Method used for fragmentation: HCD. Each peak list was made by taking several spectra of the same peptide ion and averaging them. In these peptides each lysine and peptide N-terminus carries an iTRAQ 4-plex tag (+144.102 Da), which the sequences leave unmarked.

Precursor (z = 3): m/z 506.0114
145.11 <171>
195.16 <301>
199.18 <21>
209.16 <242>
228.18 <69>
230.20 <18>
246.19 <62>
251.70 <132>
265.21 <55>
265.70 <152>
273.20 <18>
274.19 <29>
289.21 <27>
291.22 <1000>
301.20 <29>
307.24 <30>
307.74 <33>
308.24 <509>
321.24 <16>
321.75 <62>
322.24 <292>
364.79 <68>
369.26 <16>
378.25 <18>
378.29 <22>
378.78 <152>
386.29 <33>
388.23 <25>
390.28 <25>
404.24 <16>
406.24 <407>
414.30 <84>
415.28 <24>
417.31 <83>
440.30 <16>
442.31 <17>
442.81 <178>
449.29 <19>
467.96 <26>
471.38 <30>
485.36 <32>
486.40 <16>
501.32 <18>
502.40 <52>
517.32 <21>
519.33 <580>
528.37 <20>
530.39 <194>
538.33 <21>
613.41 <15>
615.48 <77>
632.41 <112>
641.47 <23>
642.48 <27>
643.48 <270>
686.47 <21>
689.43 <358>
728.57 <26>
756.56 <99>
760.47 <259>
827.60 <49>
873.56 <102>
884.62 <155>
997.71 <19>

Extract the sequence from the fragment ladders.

The neutral mass of the precursor (m/z 506.0114, 3+) is 1515.012 Da.

Start at 19.018 (water plus a proton) and follow the y series from the C-terminus:
y1 291.22: +272.20 = K(+144.10)
y2 406.24: +115.02 = D
y3 519.33: +113.09 = L/I
y4 632.41: +113.08 = L/I
y5 689.43: +57.02 = G
y6 760.47: +71.04 = A
y7 873.56: +113.09 = L/I
The gap from the last y ion to the whole peptide (MH+) is 642.46, which corresponds to unidentified residues

b ladder from the N-terminus, baseline proton = 1.007:
b1 417.31: +416.30 = K(+144.10) with the terminal +144.10
b2 530.39: +113.08 = L/I
b3 643.48: +113.09 = L/I
b4 756.56: +113.08 = L/I
b5 827.60: +71.04 = A
b6 884.62: +57.02 = G
b7 997.71: +113.09 = L/I
From the final b ion to the full peptide (MH+, water subtracted): 500.30 = unidentified residues

KLILAGLLDK, calculated mass 1515.013 Da, is the peptide that was matched. The masses do not tell L from I, so that choice is not read from the ladders.

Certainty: very strong, 99%
Explained peaks:
291.22: y1
406.24: y2
519.33: y3
632.41: y4
689.43: y5
760.47: y6
873.56: y7
417.31: b1
209.16: b1++
530.39: b2
265.70: b2++
643.48: b3
322.24: b3++
756.56: b4
378.78: b4++
827.60: b5
414.30: b5++
884.62: b6
442.81: b6++
997.71: b7
613.41: b9++
273.20: y1-H2O
274.19: y1-NH3
388.23: y2-H2O
501.32: y3-H2O
502.40: a2
615.48: a3
728.57: a4
145.11: whole tag